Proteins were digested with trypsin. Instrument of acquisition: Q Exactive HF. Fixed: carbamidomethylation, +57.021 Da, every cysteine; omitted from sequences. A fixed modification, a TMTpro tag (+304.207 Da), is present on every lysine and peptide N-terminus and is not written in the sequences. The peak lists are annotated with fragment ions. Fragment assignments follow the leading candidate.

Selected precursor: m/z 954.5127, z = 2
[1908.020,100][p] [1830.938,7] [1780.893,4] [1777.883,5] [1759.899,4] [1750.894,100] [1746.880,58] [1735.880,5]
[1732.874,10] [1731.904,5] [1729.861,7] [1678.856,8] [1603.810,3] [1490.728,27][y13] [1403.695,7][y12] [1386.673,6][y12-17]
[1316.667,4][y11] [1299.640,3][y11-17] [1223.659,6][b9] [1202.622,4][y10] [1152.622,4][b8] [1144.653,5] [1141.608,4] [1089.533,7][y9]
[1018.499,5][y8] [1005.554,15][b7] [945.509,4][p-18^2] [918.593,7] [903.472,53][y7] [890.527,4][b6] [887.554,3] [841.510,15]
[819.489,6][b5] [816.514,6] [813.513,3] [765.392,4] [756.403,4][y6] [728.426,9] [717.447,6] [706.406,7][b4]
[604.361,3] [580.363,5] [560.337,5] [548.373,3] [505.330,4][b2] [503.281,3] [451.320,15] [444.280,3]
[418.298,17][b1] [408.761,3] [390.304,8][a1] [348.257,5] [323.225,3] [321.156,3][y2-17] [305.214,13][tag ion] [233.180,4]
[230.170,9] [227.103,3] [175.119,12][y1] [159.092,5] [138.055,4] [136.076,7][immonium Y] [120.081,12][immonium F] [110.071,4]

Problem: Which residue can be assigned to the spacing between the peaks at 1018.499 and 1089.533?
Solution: Gap: 71.034 | Match: alanine (A) | Residue mass: 71.037

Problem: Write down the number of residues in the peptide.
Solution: Its length is 14 residues.

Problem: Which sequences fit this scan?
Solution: ISSNLADFAFSLYR
Confidence: 99%

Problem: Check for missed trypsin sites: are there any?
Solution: Zero missed sites.

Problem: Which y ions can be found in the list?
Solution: y1, y6, y7, y8, y9, y10, y11, y12 and y13.

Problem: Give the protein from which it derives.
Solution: Alpha-1-antiproteinase (Serpina1, P17475), residues 44 to 57; number of other genes with the same peptide: 1.

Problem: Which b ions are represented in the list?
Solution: b1, b2, b4, b5, b6, b7, b8 and b9.